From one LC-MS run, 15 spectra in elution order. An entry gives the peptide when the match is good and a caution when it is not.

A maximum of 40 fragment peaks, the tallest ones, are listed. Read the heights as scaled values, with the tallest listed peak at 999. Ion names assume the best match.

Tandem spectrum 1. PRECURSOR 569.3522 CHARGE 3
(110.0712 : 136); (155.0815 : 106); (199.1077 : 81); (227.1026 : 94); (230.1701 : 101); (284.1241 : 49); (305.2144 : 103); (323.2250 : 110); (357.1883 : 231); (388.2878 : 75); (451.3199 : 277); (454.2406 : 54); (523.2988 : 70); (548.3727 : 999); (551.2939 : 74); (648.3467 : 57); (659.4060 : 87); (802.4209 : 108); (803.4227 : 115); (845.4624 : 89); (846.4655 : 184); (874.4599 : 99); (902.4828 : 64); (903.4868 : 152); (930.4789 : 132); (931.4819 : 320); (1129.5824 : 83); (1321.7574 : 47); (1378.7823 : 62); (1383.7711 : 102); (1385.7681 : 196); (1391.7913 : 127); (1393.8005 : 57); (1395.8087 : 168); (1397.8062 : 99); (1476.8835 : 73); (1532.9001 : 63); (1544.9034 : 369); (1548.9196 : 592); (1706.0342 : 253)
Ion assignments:
451.3199 y1
548.3727 y2
659.4060 y3-H2O
305.2144 cleaved tag
ID: (tmtpro)-PRAVGSREPK(tmtpro) selected as M+1 - 0.25; (tmtpro)-K(tmtpro)ST(-h2o)SNFK(tmtpro) - 0.10; (tmtpro)-K(tmtpro)S(-h2o)TSNFK(tmtpro) - 0.10; (tmtpro)-K(tmtpro)STS(-h2o)NFK(tmtpro) - 0.10; other - 0.45
Precursor neutral mass: 1705.035 Da (M+1 peak)

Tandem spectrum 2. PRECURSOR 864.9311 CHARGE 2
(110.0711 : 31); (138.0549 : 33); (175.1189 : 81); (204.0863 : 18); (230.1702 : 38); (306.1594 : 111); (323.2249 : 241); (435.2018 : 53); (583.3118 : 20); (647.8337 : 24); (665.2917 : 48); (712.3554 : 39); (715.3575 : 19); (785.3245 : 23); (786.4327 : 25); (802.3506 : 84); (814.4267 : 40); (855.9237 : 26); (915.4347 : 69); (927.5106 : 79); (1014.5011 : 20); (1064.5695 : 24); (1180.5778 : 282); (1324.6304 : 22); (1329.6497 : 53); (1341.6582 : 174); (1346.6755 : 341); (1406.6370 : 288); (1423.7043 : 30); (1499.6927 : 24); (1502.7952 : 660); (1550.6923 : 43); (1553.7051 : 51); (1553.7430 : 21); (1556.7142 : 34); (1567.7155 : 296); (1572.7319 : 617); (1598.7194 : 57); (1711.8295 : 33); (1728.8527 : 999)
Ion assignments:
175.1189 y1
306.1594 y2
435.2018 y3
665.2917 y5
802.3506 y6
915.4347 y7
1014.5011 y8
715.3575 b4
814.4267 b5
927.5106 b6
1064.5695 b7
583.3118 b8²⁺
647.8337 b9²⁺
1423.7043 b10
712.3554 b10²⁺
785.3245 y6-NH3
1180.5778 y10-H2O
786.4327 a5
855.9237 parent-H2O²⁺
1728.8527 parent
110.0711 H immonium
ID: (tmtpro)-Q(-nh3)DPSVLHTEEMR - 0.75; other - 0.25
Precursor neutral mass: 1727.848 Da

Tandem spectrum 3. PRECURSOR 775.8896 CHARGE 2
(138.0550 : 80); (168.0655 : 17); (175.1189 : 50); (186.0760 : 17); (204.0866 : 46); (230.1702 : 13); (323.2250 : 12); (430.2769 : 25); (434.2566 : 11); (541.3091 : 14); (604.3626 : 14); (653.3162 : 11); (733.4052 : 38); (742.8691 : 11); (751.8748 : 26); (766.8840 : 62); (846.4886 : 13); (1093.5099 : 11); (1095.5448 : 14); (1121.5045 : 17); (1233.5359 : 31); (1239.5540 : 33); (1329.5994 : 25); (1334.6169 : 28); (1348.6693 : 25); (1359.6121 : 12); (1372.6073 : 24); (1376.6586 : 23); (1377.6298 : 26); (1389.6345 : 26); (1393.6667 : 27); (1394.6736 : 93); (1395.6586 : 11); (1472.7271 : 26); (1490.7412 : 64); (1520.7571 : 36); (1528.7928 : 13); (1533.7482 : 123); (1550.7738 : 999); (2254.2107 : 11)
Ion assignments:
175.1189 y1
430.2769 y4
1095.5448 y10
1121.5045 b7
1376.6586 b10
541.3091 y5-H2O
1093.5099 a7
1348.6693 a10
766.8840 parent-H2O²⁺
1550.7738 parent
ID: (tmtpro)-ESASYQEALAR + a sodium ion in place of a proton (+21.982 Da) (site open) - 0.40; other - 0.60
Precursor neutral mass: 1549.765 Da

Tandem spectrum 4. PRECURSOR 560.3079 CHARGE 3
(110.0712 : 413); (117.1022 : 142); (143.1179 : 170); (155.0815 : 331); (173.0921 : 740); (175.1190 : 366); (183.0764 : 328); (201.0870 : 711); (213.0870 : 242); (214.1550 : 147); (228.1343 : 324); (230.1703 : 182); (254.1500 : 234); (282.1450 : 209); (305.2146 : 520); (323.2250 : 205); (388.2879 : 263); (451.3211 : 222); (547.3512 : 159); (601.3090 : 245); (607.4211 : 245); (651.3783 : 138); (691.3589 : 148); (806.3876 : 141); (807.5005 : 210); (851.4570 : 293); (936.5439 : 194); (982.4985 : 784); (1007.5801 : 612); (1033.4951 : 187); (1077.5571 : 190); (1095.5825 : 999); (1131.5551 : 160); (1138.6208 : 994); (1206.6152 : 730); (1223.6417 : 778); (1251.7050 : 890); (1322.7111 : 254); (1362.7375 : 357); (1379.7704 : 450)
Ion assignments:
175.1190 y1
607.4211 y2
807.5005 y4
936.5439 y5
1007.5801 y6
1138.6208 y7
1251.7050 y8
1379.7704 y9
201.0870 b2
1362.7375 y9-NH3
183.0764 b2-H2O
282.1450 b3-H2O
173.0921 a2
228.1343 VQ internal
305.2146 cleaved tag
ID: EAVQLMAEAEK(tmtpro)R - 0.99
Explained intensity: 48%; Bond coverage: 9 of 11; Protein: Beta-soluble NSF attachment protein (Napb, P85969); Precursor neutral mass: 1677.902 Da

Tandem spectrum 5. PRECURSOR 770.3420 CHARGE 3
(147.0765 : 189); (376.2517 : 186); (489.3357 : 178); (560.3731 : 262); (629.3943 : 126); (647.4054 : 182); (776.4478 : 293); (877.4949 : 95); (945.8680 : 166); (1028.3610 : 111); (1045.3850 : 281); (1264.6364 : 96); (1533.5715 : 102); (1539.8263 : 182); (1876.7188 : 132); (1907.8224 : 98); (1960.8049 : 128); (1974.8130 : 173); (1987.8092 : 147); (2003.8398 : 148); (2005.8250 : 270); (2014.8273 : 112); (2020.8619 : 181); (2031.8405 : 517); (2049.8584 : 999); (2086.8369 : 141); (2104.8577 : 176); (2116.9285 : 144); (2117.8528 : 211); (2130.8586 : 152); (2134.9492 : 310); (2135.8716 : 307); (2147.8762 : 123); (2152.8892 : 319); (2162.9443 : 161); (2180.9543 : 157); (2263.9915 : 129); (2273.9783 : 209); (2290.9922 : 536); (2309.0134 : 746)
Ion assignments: no assignments
ID: unidentified
Precursor neutral mass: 2308.004 Da

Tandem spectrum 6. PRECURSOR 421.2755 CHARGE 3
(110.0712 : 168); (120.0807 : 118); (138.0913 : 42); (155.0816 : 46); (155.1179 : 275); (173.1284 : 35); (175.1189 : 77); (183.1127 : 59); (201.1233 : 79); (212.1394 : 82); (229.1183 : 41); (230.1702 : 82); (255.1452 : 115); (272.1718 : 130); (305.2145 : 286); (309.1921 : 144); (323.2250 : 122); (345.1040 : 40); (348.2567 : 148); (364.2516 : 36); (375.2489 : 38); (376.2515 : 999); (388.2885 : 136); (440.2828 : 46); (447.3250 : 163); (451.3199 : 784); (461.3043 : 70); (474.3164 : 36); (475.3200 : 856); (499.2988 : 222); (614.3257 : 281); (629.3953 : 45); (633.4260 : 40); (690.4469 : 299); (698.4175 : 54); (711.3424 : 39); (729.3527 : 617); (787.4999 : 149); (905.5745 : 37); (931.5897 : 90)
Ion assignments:
451.3199 y1
633.4260 y3
690.4469 y4
787.4999 y5
376.2515 b1
475.3200 b2
629.3953 b4
698.4175 b5
348.2567 a1
447.3250 a2
155.0816 PG internal
155.1179 S(-h2o)I-CO internal
183.1127 S(-h2o)I internal
305.2145 cleaved tag
ID: (tmtpro)-AVPGS(-h2o)IK(tmtpro) - 0.90
Explained intensity: 59%; Bond coverage: 6 of 6; Protein: Sphingomyelin phosphodiesterase 3 (Smpd3, O35049); Precursor neutral mass: 1260.805 Da

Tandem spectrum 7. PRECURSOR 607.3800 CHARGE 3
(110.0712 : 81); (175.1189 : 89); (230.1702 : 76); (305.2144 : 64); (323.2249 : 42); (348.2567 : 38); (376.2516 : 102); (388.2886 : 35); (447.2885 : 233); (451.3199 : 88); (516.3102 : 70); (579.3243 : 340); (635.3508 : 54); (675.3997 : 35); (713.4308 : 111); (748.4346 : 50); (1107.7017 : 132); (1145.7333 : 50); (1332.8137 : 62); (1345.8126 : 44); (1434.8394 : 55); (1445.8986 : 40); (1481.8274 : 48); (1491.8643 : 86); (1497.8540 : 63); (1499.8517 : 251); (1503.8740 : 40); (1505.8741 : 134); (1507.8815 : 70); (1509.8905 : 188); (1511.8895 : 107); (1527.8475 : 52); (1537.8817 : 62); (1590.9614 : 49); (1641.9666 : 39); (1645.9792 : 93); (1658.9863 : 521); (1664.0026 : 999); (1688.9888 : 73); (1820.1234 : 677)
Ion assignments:
175.1189 y1
713.4308 y6
1145.7333 y7
1345.8126 y9
675.3997 b4
1107.7017 b5
1332.8137 b7
1445.8986 b8
1820.1234 parent
305.2144 cleaved tag
ID: (tmtpro)-GLAEK(tmtpro)PQLVTR - 0.85; other - 0.15
Explained intensity: 24%; Bond coverage: 6 of 10; Protein: Synaptojanin-1 (Synj1, Q62910); Precursor neutral mass: 1819.118 Da

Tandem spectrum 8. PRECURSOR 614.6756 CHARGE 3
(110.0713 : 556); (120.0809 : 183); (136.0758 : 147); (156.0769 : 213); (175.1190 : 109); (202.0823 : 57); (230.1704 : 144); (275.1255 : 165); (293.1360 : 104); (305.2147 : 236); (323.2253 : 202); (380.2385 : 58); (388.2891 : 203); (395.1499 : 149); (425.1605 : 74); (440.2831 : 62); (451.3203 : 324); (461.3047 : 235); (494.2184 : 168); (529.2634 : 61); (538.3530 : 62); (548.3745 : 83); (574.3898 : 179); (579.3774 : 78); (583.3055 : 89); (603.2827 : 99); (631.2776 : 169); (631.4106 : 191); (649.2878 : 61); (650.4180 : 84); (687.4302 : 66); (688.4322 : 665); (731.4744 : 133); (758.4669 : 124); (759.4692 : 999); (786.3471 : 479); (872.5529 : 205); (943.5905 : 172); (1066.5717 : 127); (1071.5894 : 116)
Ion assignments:
156.0769 y1
293.1360 y2
529.2634 y4
786.3471 y6
461.3047 b2
574.3898 b3
631.4106 b4
688.4322 b5
759.4692 b6
872.5529 b7
943.5905 b8
275.1255 y2-H2O
731.4744 a6
395.1499 PC(cam)H internal
494.2184 PC(cam)HV internal
631.2776 PC(cam)HVH internal
110.0713 H immonium
305.2147 cleaved tag
ID: (tmtpro)-GVLGGALAIPC(cam)HVHH - 0.99
Explained intensity: 67%; Bond coverage: 11 of 14; Protein: Brevican core protein (Bcan, P55068); Precursor neutral mass: 1841.005 Da

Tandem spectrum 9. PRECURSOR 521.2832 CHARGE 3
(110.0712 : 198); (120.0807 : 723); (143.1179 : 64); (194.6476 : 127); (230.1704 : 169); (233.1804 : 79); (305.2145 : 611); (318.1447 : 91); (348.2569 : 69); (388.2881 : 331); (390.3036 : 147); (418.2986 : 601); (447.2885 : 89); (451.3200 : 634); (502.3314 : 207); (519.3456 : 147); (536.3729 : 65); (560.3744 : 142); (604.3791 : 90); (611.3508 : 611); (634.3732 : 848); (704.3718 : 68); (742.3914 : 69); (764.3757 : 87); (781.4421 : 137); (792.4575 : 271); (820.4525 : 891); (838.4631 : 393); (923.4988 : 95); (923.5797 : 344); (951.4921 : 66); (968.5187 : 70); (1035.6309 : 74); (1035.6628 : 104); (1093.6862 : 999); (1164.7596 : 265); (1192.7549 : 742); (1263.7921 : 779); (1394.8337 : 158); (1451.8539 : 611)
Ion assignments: no assignments
ID: not identified
Precursor neutral mass: 1560.828 Da

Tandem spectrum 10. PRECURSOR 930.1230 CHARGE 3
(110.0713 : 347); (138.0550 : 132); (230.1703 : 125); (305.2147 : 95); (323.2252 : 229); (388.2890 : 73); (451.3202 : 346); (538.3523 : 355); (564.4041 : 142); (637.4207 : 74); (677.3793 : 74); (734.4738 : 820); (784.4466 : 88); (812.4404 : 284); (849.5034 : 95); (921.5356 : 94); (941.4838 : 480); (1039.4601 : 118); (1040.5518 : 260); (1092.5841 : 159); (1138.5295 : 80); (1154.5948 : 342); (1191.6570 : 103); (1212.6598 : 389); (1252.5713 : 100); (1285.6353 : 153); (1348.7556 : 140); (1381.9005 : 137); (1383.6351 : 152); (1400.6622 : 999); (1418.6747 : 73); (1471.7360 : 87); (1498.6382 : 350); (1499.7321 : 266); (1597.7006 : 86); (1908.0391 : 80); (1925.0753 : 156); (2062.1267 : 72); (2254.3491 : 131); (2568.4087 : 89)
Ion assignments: no assignments
ID: unknown
Precursor neutral mass: 2787.347 Da

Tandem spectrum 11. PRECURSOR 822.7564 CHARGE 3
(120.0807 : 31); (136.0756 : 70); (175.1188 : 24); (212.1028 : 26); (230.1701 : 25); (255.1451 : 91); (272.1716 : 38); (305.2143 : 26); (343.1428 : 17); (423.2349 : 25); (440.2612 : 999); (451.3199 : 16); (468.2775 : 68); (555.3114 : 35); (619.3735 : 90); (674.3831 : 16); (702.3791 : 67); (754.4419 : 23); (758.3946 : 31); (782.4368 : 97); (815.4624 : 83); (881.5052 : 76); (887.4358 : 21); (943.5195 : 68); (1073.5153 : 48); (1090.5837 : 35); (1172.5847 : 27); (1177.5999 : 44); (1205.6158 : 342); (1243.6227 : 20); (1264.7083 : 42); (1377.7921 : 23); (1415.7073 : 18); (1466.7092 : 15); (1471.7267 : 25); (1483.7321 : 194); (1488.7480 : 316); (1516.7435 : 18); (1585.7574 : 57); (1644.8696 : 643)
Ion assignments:
175.1188 y1
272.1716 y2
758.3946 y6
887.4358 y7
1073.5153 y8
1172.5847 y9
1243.6227 y10
1585.7574 y13
619.3735 b3
782.4368 b4
881.5052 b5
255.1451 y2-NH3
754.4419 a4
343.1428 PNM internal
120.0807 F immonium
136.0756 Y immonium
305.2143 cleaved tag
ID: (tmtpro)-SINYVPNMAVWEHTFTPR - 0.99
Explained intensity: 20%; Bond coverage: 10 of 17; Protein: Nck-associated protein 1 (Nckap1, P55161); Precursor neutral mass: 2465.247 Da

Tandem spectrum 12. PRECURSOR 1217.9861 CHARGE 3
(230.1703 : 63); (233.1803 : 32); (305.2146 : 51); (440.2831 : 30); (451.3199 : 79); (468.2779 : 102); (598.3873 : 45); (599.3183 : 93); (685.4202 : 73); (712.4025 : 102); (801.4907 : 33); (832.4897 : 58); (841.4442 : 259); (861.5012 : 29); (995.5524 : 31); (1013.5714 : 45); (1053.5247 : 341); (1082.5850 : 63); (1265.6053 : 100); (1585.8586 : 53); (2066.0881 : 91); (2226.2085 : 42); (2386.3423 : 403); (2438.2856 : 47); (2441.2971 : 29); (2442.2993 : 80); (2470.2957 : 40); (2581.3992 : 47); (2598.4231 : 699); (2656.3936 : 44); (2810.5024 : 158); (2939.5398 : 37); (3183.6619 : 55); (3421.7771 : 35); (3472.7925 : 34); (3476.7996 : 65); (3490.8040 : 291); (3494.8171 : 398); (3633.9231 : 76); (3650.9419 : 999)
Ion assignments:
451.3199 y1
598.3873 y2
685.4202 y3
832.4897 y4
995.5524 y5
1082.5850 y6
1585.8586 y10
2386.3423 y14
2598.4231 y16
2810.5024 y18
2939.5398 y19
3183.6619 y21
468.2779 b1
599.3183 b2
712.4025 b3
841.4442 b4
1053.5247 b6
1265.6053 b8
2066.0881 b12
2470.2957 b15
2656.3936 b17
2581.3992 y16-NH3
440.2831 a1
2442.2993 a15
3650.9419 parent
801.4907 PDK(tmtpro)R internal
1013.5714 PDPDK(tmtpro)R internal
305.2146 cleaved tag
ID: (tmtpro)-YMLEPDPDK(tmtpro)RPDIYQVSYFSFK(tmtpro) selected as M+1 - 0.99
Explained intensity: 79%; Bond coverage: 14 of 21; Precursor neutral mass: 3650.936 Da (M+1 peak)

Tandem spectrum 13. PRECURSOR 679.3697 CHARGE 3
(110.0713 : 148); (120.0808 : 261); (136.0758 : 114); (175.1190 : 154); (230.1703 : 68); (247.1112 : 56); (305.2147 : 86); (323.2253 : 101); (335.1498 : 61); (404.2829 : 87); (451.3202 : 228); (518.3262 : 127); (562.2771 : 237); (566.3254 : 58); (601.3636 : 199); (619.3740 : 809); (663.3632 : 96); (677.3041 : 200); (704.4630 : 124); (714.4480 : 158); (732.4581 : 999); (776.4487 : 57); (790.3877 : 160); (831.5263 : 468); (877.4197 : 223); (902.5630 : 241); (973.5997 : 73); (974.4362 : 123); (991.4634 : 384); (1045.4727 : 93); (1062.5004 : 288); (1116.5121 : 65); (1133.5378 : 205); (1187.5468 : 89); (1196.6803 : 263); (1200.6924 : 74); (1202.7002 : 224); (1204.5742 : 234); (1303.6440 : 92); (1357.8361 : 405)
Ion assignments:
175.1190 y1
335.1498 y2
562.2771 y4
677.3041 y5
790.3877 y6
877.4197 y7
991.4634 y8
1062.5004 y9
1133.5378 y10
1204.5742 y11
1303.6440 y12
404.2829 b1
518.3262 b2
619.3740 b3
732.4581 b4
831.5263 b5
902.5630 b6
973.5997 b7
974.4362 y8-NH3
1045.4727 y9-NH3
1116.5121 y10-NH3
1187.5468 y11-NH3
601.3636 b3-H2O
714.4480 b4-H2O
704.4630 a4
305.2147 cleaved tag
ID: (tmtpro)-VNTLVAAANSLDNLC(cam)R selected as M+1 - 0.99
Explained intensity: 74%; Bond coverage: 14 of 15; Precursor neutral mass: 2035.087 Da (M+1 peak)

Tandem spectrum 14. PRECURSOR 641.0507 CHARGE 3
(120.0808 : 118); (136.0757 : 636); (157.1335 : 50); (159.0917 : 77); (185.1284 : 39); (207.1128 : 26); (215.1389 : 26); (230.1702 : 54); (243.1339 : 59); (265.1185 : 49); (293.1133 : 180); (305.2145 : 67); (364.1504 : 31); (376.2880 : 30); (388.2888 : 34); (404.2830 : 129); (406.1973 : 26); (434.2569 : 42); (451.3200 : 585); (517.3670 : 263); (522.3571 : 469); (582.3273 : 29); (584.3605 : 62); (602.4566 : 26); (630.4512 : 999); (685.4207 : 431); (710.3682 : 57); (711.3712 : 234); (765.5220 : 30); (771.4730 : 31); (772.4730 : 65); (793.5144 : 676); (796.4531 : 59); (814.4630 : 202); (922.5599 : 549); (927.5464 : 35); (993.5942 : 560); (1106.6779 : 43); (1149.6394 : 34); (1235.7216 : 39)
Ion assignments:
451.3200 y1
522.3571 y2
685.4207 y3
814.4630 y4
927.5464 y5
404.2830 b1
517.3670 b2
630.4512 b3
793.5144 b4
922.5599 b5
993.5942 b6
1106.6779 b7
1235.7216 b8
796.4531 y4-H2O
376.2880 a1
602.4566 a3
765.5220 a4
157.1335 AL-CO internal
185.1284 AL internal
215.1389 LE-CO internal
243.1339 LE internal
265.1185 YE-CO internal
293.1133 YE internal
364.1504 YEA internal
406.1973 LYE internal
136.0757 Y immonium
305.2145 cleaved tag
ID: (tmtpro)-VLLYEALEYAK(tmtpro) selected as M+1 - 0.99
Explained intensity: 88%; Bond coverage: 10 of 10; Protein: Regulator of microtubule dynamics protein 1 (Rmdn1, Q4G069); Precursor neutral mass: 1920.130 Da (M+1 peak)

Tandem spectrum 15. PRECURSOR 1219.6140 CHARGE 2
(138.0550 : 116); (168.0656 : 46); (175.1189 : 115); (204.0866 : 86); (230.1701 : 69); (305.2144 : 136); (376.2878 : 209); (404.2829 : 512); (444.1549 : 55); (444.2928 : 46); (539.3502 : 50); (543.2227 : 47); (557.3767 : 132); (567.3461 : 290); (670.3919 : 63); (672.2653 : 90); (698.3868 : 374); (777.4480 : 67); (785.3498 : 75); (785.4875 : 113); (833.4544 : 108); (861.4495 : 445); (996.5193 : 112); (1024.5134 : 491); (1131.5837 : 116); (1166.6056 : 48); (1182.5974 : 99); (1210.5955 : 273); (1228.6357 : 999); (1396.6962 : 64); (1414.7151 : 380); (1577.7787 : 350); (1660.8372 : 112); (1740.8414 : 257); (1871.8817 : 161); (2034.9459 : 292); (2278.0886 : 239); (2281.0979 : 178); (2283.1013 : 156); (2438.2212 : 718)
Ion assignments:
175.1189 y1
444.2928 y4
557.3767 y5
785.4875 y7
1131.5837 y10
1228.6357 y11
1414.7151 y12
1577.7787 y13
1740.8414 y14
1871.8817 y15
2034.9459 y16
404.2829 b1
567.3461 b2
698.3868 b3
861.4495 b4
1024.5134 b5
1210.5955 b6
1396.6962 y12-H2O
376.2878 a1
539.3502 a2
670.3919 a3
833.4544 a4
996.5193 a5
1182.5974 a6
2438.2212 parent
444.1549 PGC(cam)E internal
543.2227 PGC(cam)EV internal
672.2653 PGC(cam)EVE internal
305.2144 cleaved tag
ID: (tmtpro)-VYMYYWPGC(cam)EVEILGVR - 0.99
Explained intensity: 86%; Bond coverage: 11 of 16; Protein: Glycerophosphocholine cholinephosphodiesterase ENPP6 (Enpp6, B0BND0); Precursor neutral mass: 2437.213 Da

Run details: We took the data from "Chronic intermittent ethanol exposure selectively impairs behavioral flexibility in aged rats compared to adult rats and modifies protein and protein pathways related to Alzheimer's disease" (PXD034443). Organism: Rattus norvegicus. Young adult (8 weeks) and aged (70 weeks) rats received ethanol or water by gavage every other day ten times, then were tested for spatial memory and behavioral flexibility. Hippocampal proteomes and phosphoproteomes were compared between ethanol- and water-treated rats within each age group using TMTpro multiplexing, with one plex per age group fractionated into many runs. Conditions of this sample: material: hippocampus; time: young adult (8 weeks old at start); tmt mix: ethanol gavage and water gavage rats; fraction: 12. Digestion of the proteins employed trypsin. Acquired on Q Exactive HF.